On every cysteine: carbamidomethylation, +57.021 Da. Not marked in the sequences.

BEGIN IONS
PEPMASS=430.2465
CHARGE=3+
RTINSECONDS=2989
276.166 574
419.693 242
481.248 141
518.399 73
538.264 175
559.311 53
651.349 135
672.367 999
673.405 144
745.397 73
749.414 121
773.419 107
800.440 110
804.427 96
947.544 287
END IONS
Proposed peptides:
1) VEIFKPAIDTR	90%
Formula: C59H97N15O17 | Mass error: -0.8 ppm | Bonds covered: 3 of 10 | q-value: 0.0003 | Protein match: Thymidine kinase (tdk, A5FME9) | Residues: 45-55 | Order not shown by the fragments: V1-I3, F4-K5, P6-D9, T10-R11
Marked peaks:
- y2, 276.166
- y6, 672.367
- y8, 947.544

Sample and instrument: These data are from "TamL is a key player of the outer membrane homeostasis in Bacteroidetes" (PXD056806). The sample originates from Flavobacterium johnsoniae. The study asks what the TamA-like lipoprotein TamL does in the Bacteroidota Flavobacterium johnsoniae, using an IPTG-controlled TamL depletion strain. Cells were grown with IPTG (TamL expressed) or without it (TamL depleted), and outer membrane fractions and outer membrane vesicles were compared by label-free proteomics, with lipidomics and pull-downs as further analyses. The sample: medium: CYE medium. enzyme=trypsin. Source instrument: timsTOF Pro.